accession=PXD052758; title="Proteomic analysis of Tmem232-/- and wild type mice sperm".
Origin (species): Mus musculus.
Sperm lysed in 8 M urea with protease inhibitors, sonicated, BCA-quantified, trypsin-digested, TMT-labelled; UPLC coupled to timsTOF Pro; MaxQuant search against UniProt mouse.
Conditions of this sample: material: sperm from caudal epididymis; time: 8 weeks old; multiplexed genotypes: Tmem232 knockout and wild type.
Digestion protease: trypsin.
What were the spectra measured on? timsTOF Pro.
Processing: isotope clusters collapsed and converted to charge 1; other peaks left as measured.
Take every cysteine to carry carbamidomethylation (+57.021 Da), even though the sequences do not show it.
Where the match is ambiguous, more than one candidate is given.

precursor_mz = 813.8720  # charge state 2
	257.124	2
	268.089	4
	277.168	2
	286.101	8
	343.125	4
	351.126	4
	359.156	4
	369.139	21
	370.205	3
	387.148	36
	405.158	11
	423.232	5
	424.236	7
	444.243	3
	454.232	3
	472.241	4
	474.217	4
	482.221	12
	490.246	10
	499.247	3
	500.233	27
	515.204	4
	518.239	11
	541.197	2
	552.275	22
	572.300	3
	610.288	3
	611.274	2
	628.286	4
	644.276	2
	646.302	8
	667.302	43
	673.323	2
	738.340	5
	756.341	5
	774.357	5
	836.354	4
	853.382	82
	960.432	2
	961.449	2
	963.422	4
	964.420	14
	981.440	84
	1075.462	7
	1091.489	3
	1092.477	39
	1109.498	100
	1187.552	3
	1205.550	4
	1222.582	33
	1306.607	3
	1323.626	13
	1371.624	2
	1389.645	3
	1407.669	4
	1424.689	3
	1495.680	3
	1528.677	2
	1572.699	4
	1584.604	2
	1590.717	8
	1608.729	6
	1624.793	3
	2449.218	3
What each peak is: int QQ = 257.124, b3-18 = 286.101, int LQQ = 370.205, b4-18 = 387.148, b4 = 405.158, y3 = 423.232, int TTLQ = 444.243, y7-18(2+) = 482.221, a5 = 490.246, b5-18 = 500.233, b5 = 518.239, y4 = 552.275, b6-18 = 628.286, b6 = 646.302, y5 = 667.302, b7-18 = 756.341, b7 = 774.357, y6-17 = 836.354, y6 = 853.382, b8 = 960.432, y7-18 = 963.422, y7-17 = 964.420, y7 = 981.440, b9 = 1075.462, y8-18 = 1091.489, y8-17 = 1092.477, y8 = 1109.498, y9-17 = 1205.550, y9 = 1222.582, y10-17 = 1306.607, y10 = 1323.626, y11-17 = 1407.669, y11 = 1424.689
Sequence: DSTTLQQWDEFTR
ID confidence: 99%
Other contenders: none found
Elemental formula: C70H103N19O26; Precursor error: -1.7 ppm; Intensity explained: 83%; Backbone bonds with an ion: 9 of 12; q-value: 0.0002; Organism: Mus musculus; Precursor neutral mass: 1625.729 Da; Order taken from the database: D1-S2, F11-R13